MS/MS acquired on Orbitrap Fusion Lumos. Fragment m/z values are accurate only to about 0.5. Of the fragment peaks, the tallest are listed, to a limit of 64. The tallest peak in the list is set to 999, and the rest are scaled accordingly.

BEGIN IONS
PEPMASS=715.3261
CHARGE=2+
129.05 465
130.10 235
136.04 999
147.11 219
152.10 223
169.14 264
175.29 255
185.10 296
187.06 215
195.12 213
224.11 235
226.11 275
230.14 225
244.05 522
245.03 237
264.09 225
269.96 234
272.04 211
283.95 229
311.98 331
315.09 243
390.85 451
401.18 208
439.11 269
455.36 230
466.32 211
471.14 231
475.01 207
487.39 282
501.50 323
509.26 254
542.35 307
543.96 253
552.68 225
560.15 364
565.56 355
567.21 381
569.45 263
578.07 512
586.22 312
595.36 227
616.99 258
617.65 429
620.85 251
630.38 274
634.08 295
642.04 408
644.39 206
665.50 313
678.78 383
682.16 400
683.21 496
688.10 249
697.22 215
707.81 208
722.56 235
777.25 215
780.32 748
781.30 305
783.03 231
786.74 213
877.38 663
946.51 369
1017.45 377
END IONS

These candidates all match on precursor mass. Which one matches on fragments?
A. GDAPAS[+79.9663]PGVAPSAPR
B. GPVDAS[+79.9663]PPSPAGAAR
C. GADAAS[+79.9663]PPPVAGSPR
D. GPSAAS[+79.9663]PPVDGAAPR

Answer: C

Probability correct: 99%
Marked peaks: {"780.32": "y8", "877.38": "y9", "244.05": "b3", "683.21": "y7", "129.05": "b2", "390.85": "y8(2+)", "1017.45": "y11-98", "946.51": "y10-98", "586.22": "y6", "781.30": "y8+i", "439.11": "y9(2+)", "509.26": "y11-98(2+)", "315.09": "b4", "272.04": "y2"}